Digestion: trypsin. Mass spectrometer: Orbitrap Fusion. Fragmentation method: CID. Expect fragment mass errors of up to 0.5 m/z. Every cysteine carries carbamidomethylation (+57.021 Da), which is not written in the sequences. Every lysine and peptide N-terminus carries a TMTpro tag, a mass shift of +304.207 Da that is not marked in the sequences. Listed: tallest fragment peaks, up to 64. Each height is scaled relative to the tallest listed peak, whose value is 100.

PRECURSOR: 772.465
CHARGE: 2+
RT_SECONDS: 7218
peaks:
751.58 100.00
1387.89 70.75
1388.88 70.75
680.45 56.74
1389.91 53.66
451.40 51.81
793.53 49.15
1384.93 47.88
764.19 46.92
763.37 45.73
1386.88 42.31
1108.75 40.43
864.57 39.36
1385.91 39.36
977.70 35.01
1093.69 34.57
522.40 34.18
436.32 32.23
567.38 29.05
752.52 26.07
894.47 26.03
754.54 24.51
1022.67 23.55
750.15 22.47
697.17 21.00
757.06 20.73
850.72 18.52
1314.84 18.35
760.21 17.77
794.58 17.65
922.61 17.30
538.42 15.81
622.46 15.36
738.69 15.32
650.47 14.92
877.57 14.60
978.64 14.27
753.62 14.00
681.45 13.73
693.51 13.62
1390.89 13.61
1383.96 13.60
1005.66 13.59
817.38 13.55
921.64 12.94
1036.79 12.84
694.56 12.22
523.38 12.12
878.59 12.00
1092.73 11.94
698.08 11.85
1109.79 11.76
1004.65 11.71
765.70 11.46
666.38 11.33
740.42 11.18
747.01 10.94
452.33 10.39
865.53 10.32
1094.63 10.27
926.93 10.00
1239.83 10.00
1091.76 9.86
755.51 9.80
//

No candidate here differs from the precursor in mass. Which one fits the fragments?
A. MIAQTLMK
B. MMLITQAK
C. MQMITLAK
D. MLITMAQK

B fits best. Totals of matched b and y ions: 4 for A, 14 for B, 6 for C and 7 for D.

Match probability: 99%
Marked peaks: 751.58 = y4 | 680.45 = b3 | 451.40 = y1 | 793.53 = b4 | 763.37 = parent-H2O++ | 1108.75 = y7 | 864.57 = y5 | 977.70 = y6 | 1093.69 = b7 | 522.40 = y2 | 436.32 = b1 | 567.38 = b2 | 752.52 = y4 iso1 | 894.47 = b5 | 1022.67 = b6 | 794.58 = b4 iso1 | 650.47 = y3 | 978.64 = y6 iso1 | 681.45 = b3 iso1 | 1005.66 = b6-NH3 | 523.38 = y2 iso1 | 1109.79 = y7 iso1 | 1004.65 = b6-H2O | 452.33 = y1 iso1 | 865.53 = y5 iso1 | 1094.63 = b7 iso1 | 1091.76 = y7-NH3